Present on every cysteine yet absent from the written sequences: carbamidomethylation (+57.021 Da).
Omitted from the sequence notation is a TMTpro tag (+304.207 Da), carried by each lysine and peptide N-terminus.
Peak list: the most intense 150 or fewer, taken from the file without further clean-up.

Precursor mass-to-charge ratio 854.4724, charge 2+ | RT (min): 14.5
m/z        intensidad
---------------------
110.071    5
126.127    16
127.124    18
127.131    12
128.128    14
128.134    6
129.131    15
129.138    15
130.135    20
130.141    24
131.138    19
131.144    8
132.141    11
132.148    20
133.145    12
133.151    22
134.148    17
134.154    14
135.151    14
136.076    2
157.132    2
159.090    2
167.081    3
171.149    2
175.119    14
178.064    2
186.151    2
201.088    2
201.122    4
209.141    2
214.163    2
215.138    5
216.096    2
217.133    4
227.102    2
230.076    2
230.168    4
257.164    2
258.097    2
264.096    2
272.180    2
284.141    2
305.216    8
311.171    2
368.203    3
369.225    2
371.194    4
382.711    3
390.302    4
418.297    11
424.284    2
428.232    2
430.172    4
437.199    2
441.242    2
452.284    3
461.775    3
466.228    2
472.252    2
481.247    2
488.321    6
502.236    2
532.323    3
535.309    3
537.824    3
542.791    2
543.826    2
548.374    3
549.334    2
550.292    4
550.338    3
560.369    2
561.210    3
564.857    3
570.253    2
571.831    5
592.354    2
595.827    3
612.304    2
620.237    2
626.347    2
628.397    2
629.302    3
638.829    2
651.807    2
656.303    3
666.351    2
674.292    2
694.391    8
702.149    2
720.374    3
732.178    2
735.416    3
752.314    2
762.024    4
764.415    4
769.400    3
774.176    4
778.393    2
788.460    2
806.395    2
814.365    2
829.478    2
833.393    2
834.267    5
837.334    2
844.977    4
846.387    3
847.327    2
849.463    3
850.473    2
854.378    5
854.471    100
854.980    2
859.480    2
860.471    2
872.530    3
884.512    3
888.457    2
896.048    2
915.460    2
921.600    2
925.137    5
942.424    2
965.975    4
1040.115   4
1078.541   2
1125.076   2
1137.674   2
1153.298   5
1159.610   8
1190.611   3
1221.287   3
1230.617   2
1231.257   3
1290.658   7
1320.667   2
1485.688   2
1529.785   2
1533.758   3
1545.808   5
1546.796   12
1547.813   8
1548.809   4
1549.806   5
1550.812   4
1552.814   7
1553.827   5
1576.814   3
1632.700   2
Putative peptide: IMWNELETLVR [0.99]
Formula: C71[13C]7H127N17[15N]2O21S | Cleavages seen: 6 of 10 | Taxon: Homo sapiens
Fragment annotation: 854.471 [p(2+)], 130.141 [reporter], 133.151 [reporter], 130.135 [reporter], 132.148 [reporter], 131.138 [reporter], 127.124 [reporter], 134.148 [reporter], 126.127 [reporter], 129.131 [reporter], 129.138 [reporter], 135.151 [reporter], 134.154 [reporter], 175.119 [y1], 128.128 [reporter], 127.131 [reporter], 133.145 [reporter], 132.141 [reporter], 418.297 [b1], 131.144 [reporter], 305.216 [tag ion], 1159.610 [y9], 1290.658 [y10], 128.134 [reporter], 488.321 [y4], 390.302 [a1], 849.463 [b4], 735.416 [b3], 850.473 [b4 isotope], 859.480 [y7], 854.980 [p(2+) isotope], 257.164 [y2-NH3], 549.334 [b2], 159.090 [immonium W]

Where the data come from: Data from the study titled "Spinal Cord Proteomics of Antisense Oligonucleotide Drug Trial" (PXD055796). Sample organism: Homo sapiens. The sample: run type: fraction series; material: spinal cord tissue; extract: high-pH reversed-phase peptide fraction; fraction: 05. Digest: trypsin. The spectra come from Orbitrap Astral, and fragmentation was by HCD.